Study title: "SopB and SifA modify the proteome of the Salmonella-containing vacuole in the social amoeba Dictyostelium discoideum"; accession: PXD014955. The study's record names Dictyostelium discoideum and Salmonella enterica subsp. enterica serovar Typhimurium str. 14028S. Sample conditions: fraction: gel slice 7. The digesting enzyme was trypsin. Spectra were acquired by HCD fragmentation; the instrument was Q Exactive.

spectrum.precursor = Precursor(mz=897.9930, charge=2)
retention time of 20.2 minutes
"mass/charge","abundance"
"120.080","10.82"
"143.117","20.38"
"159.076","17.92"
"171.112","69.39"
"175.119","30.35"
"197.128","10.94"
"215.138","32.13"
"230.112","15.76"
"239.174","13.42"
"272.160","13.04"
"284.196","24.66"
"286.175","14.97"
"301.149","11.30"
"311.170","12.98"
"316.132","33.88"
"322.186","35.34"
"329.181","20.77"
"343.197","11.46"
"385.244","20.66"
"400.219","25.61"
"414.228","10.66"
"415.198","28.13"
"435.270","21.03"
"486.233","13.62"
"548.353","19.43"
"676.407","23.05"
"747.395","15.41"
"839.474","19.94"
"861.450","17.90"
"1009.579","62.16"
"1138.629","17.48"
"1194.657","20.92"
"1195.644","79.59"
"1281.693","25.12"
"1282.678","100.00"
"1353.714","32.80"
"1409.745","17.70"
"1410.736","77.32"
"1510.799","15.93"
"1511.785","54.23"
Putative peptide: VAITGASGQ(deam)IGYQLLFR, probability 0.98
Bond coverage: 14 of 16
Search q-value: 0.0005
Interpreted peaks:
175.12,y1
322.19,y2
435.27,y3
548.35,y4
676.41,y5
839.47,y6
1009.58,y8
1138.63,y9
1195.64,y10
1282.68,y11
1353.71,y12
1410.74,y13
1511.79,y14
171.11,b2
284.20,b3
385.24,b4
747.40,y14-H2O^2
143.12,a2
159.08,internal TG
197.13,internal IT-H2O
215.14,internal IT
230.11,internal TGA
272.16,internal ITG
286.18,internal AIT
343.20,internal AITG
120.08,Imm-F